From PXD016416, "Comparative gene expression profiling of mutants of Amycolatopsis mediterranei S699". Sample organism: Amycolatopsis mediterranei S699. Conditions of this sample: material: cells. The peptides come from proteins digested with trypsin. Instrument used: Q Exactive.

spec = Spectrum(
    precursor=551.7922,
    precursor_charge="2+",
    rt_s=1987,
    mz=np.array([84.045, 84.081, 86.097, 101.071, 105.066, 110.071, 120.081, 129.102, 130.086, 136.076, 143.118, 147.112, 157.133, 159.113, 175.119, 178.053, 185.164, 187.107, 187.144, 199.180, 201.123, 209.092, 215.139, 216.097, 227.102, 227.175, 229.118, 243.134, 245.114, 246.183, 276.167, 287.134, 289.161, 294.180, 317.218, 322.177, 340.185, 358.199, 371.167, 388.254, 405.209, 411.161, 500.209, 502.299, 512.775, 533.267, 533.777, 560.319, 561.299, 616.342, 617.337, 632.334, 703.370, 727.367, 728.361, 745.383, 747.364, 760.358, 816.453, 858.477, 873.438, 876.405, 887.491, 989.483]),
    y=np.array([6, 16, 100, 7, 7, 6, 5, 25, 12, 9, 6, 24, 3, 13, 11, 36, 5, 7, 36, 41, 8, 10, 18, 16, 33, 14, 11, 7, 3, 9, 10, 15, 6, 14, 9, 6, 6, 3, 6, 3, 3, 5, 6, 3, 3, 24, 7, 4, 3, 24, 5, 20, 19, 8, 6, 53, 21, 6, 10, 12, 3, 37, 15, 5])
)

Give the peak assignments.
y1 175.12, y2 276.17, y3 405.21, y5 533.27, y6 632.33, y7 747.36, y8 876.41, y9 989.48, b2 227.18, a2 199.18, imm(E-18) 84.05, imm(L/I) 86.10

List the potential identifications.
LLEDVGAETR
Reliability: confident
Also possible: -
Probably co-isolated: SQAIAAELSGR, charge 2, m/z 551.79; its peaks: b2 216.10, b3 287.13, y5 561.30, y7 703.37, y8 816.45, y9 887.49